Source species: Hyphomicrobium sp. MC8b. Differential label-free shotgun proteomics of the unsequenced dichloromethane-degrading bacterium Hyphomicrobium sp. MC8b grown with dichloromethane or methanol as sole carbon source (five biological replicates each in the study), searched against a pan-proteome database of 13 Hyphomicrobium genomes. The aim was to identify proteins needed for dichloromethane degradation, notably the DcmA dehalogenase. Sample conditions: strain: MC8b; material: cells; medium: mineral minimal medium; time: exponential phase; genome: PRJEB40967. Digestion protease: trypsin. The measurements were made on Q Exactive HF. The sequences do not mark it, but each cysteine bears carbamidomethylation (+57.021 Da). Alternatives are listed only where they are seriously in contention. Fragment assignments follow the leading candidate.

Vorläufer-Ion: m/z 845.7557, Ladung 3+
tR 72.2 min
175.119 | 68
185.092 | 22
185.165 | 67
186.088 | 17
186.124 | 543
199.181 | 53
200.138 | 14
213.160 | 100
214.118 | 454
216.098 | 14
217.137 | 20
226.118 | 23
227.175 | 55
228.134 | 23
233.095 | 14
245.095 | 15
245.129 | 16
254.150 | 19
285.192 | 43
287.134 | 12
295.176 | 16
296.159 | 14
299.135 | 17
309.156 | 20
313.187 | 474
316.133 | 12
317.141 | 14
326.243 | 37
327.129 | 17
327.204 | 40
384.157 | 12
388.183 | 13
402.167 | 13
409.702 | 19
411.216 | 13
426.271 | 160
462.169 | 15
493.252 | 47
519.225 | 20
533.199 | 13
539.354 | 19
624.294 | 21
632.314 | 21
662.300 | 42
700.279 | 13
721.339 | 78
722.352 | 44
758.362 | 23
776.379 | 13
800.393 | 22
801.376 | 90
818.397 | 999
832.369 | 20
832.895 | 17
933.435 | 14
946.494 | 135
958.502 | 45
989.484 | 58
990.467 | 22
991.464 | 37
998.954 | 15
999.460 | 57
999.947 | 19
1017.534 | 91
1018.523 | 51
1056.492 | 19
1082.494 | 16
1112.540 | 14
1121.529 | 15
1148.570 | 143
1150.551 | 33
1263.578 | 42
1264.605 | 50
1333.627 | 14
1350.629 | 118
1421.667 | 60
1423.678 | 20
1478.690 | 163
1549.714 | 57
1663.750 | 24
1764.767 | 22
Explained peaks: 175.119 [y1 +R] | 493.252 [y4 +GFN] | 624.294 [y5 +M] | 721.339 [y6 +P] | 818.397 [y7 +P] | 409.702 [y7++] | 946.494 [y8 +K] | 1017.534 [y9 +A] | 1148.570 [y10 +M] | 1350.629 [y12 +SD] | 1421.667 [y13 +A] | 1478.690 [y14 +G] | 1549.714 [y15 +A] | 1663.750 [y16 +N] | 933.435 [y18++ +TT] | 998.954 [y19++ +M] | 214.118 [b2 +NV] | 313.187 [b3 +V] | 426.271 [b4 +L] | 539.354 [b5 +I] | 801.376 [y7-NH3] | 295.176 [b3-H2O] | 296.159 [b3-NH3] | 186.124 [a2] | 285.192 [a3] | 185.165 [VL-CO internal] | 186.088 [NA internal] | 199.181 [LI-CO internal] | 200.138 [AK internal] | 213.160 [VL internal] | 216.098 [TN internal] | 217.137 [IM-CO internal] | 227.175 [LI internal] | 233.095 [MT internal] | 245.129 [IM internal] | 287.134 [TNA internal] | 326.243 [VLI internal] | 388.183 [TTNA internal]
Likeliest peptide: NVVLIMTTNAGASDMAKPPMGFNR
P(correct): 0.99
Calculated mass: 2534.2444 Da; Mass error: +0.4 ppm; Matched intensity: 80%; Bonds covered: 18 of 23; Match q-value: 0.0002; Residues the ladder does not order: N1-V2, S13-D14, G21-N23